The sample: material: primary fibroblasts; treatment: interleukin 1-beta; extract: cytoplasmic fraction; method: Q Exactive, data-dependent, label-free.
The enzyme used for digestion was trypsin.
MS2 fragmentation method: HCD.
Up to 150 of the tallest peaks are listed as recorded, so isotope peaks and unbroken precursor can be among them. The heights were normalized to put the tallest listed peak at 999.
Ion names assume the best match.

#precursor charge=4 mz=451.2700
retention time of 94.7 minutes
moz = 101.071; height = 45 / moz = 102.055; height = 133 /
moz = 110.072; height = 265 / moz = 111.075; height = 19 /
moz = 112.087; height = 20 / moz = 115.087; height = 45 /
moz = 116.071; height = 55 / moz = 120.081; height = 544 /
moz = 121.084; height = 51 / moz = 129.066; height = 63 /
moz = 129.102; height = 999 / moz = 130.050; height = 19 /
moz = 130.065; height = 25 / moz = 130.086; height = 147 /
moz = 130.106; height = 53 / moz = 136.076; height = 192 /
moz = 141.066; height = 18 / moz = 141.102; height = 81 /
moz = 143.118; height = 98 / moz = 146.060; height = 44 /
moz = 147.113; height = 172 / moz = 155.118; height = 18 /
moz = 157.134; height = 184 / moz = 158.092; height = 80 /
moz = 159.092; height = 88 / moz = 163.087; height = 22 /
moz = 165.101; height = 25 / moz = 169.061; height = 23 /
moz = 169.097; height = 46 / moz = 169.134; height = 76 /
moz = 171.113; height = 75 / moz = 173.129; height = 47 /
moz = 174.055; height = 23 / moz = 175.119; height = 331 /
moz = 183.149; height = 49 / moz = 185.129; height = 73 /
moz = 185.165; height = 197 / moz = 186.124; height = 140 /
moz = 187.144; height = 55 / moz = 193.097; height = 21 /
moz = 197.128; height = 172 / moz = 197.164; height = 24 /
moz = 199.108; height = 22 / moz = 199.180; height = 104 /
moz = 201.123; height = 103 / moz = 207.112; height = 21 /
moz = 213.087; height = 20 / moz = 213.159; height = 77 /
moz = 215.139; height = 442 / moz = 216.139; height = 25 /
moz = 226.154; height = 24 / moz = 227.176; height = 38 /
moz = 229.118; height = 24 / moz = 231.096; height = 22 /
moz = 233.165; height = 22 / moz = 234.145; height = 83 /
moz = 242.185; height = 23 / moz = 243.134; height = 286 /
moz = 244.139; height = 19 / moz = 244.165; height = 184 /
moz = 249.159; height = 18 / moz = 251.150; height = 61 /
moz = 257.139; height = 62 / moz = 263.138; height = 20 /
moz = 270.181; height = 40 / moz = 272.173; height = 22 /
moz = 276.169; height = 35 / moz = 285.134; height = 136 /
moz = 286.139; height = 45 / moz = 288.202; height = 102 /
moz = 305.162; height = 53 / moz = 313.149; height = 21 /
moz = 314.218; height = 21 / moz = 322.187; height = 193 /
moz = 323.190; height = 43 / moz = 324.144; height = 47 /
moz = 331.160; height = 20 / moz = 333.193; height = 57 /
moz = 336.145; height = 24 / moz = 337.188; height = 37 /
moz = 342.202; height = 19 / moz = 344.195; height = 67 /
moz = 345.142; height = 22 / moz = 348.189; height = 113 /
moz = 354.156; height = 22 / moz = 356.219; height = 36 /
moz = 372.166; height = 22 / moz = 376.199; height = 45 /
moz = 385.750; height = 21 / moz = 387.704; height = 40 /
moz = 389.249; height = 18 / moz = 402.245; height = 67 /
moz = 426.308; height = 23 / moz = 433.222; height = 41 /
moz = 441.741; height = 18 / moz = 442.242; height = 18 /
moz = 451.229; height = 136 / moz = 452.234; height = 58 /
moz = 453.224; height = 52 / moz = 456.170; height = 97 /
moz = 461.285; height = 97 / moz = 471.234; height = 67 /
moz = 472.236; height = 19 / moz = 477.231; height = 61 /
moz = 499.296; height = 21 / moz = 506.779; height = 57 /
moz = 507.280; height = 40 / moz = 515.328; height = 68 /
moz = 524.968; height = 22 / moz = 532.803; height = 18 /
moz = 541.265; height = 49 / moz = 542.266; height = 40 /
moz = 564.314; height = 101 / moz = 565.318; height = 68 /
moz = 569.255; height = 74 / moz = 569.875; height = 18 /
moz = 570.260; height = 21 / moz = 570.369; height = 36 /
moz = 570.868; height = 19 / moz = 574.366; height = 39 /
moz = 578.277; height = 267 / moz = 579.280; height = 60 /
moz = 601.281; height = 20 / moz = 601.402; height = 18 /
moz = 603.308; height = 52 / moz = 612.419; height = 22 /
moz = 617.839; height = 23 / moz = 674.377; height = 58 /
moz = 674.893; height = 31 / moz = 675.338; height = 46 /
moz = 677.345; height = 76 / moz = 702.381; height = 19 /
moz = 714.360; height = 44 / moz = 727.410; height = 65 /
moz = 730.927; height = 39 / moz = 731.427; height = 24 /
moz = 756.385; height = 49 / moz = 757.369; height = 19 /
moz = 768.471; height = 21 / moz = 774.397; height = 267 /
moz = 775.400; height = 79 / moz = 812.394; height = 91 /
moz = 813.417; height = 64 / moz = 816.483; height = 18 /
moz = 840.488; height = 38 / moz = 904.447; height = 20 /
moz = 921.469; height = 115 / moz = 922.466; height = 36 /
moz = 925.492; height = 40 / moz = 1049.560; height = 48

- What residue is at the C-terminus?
  That is lysine (K).

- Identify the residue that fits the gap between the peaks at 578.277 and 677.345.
  The separation is 99.068, consistent with valine (V) at residue mass 99.068.

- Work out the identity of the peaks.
  147.11 -> y1 +K; 234.15 -> y2 +S; 348.19 -> y3 +N; 477.23 -> y4 +E; 578.28 -> y5 +T; 677.35 -> y6 +V; 774.40 -> y7 +P; 387.70 -> y7^2; 921.47 -> y8 +F; 1049.56 -> y9 +K; 617.84 -> y11^2 +GK; 674.38 -> y12^2 +L; 730.93 -> y13^2 +I; 213.16 -> b2 +VL; 342.20 -> b3 +E; 129.10 -> y1-H2O; 130.09 -> y1-NH3; 331.16 -> y3-NH3; 756.39 -> y7-H2O; 757.37 -> y7-NH3; 904.45 -> y8-NH3; 185.17 -> a2; 314.22 -> internal GKK; 344.20 -> internal FPV; 345.14 -> internal TEN; 356.22 -> internal LEI; 461.29 -> internal GKKF; 102.06 -> imm. E; 120.08 -> imm. F; 121.08 -> imm. F isotope; 579.28 -> y5 isotope; 731.43 -> y13^2 isotope; 775.40 -> y7 isotope; 922.47 -> y8 isotope

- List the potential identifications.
    VLEILGKKFPVTENSK, 90%

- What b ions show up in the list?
  b2 and b3.

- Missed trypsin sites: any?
  Yes, 2: after K7 and K8.

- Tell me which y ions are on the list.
  y1, y2, y3, y4, y5, y6, y7, y8, y9, y11, y12 and y13.

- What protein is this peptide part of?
  Nicotinamide phosphoribosyltransferase (NAMPT, P43490), residues 324 to 339.